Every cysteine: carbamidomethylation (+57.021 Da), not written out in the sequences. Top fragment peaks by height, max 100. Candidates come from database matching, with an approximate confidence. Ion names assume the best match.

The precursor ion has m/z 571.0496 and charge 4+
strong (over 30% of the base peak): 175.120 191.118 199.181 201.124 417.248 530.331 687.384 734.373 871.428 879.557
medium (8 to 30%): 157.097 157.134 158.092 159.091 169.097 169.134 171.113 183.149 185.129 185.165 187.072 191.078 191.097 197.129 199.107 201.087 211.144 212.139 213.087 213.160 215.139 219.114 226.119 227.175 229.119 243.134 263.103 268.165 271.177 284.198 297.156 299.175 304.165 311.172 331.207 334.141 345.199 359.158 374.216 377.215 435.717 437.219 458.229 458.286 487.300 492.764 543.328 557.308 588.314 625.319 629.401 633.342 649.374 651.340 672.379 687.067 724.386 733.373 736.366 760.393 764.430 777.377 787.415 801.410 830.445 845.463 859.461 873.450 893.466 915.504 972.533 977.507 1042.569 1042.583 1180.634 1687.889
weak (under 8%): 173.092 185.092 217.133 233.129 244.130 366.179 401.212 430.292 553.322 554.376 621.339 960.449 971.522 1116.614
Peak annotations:
158.092: y1-NH3
175.120: y1
191.118: a2
219.114: b2
304.165: y2
334.141: b3
366.179: HVE internal
417.248: y3
530.331: y4
629.401: y5
787.415: y13-NH3^2
873.450: b8-H2O
1116.614: y9
1687.889: y14
Leading candidate: AFDLFPVTHHVECVVILER
Match confidence: 99%
Error: -1.4 ppm | Backbone bonds with an ion: 9 of 18 | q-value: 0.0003 | Protein match: RNA methyltransferase (SRIMR7_09785, A0ABY3Z1S0) | Taxon: Streptomyces rimosus | Neutral mass: 2280.169 Da

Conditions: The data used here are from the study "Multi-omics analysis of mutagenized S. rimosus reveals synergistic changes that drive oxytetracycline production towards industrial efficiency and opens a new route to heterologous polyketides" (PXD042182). The sample is from Streptomyces rimosus subsp. rimosus. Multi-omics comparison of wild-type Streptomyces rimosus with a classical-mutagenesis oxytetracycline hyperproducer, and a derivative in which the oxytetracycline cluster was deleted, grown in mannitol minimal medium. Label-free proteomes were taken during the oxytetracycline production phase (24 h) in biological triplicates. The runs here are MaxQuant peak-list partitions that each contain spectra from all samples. Conditions of this sample: material: cells. For digestion, trypsin was used. Instrument = Q Exactive HF. Multiply charged fragments may be listed at their singly charged m/z, since the data were charge-deconvoluted.